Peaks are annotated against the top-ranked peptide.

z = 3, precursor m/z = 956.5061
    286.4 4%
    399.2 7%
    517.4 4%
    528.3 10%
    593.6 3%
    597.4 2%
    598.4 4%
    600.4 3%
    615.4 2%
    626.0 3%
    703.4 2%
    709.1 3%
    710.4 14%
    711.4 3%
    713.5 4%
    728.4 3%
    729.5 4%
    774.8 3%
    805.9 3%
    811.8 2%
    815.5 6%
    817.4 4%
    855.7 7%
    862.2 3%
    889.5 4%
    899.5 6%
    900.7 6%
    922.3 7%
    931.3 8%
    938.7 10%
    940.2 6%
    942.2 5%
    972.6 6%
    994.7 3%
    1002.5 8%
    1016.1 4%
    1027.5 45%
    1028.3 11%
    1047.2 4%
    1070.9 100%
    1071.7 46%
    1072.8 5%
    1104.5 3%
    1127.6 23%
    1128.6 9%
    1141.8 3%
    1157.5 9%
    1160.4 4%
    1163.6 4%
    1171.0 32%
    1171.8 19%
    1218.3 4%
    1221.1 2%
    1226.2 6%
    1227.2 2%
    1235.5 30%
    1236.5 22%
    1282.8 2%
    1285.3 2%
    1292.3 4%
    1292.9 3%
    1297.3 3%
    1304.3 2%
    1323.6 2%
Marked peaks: 399.2 = b3+, 528.3 = b4+, 597.4 = b5-H2O+, 615.4 = b5+, 710.4 = b6-H2O+, 711.4 = b6-H2O+ 13C, 728.4 = b6+, 815.5 = b7+, 1027.5 = y18++, 1070.9 = y19++, 1171.0 = y21++, 1235.5 = y22++
Rank 1: [Carbamyl]-ELLESISPALLSYLQEHAQEVVLDK
Confidence in the match: low
Other candidates: -

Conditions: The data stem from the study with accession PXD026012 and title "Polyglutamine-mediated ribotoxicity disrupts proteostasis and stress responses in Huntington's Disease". Species listed for the study: Homo sapiens and Mus musculus. Experimental condition: method: CID, ion trap MS/MS peak list (MaxQuant). The peptides come from proteins digested with trypsin. Low-resolution MS/MS; allow 0.5 m/z on fragment masses.